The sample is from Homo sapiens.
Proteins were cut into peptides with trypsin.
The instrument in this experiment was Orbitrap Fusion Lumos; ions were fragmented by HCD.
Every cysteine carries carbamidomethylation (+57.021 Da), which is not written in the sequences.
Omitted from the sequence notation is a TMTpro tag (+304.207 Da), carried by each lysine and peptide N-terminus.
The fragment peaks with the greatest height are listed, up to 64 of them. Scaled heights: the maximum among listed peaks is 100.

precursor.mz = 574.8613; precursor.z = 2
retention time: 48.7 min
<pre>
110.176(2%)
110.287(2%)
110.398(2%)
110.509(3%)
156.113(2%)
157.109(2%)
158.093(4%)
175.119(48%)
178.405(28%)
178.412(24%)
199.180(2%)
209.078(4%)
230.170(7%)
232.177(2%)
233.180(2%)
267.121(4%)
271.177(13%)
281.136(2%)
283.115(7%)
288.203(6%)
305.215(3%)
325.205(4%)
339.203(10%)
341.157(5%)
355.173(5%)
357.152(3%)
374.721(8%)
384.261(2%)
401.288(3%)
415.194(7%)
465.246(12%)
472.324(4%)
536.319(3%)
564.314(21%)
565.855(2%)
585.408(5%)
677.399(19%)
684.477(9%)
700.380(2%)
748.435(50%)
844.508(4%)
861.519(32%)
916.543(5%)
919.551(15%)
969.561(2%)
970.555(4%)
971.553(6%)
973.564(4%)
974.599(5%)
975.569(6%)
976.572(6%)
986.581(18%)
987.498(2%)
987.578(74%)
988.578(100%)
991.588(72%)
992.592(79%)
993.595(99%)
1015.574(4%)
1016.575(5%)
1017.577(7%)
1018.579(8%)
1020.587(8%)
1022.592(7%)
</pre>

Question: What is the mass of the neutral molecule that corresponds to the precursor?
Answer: The calculation (m/z − 1.00728) × 2 returns 1147.708 Da.

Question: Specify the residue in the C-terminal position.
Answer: Arginine (R)

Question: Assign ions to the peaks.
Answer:
175.119	y(1)
288.203	y(2)
401.288	y(3)
472.324	y(4)
585.408	y(5)
684.477	y(6)
465.246	b(1)
564.314	b(2)
677.399	b(3)
748.435	b(4)
861.519	b(5)
974.599	b(6)
157.109	y(1)-H2O
158.093	y(1)-NH3
271.177	y(2)-NH3
384.261	y(3)-NH3
536.319	a(2)
565.855	precursor-H2O++
305.215	tag ion

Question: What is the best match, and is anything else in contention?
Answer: CVIAIIR - secure

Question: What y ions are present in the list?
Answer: y1, y2, y3, y4, y5 and y6.

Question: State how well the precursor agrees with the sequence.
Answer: The m/z calculates to 574.8609, so the error is +0.7 ppm.

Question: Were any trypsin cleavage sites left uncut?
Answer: None.

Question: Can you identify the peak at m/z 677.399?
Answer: The m/z 677.399 peak is b(3), meaning the first 3 residues (CVI), charge 1+.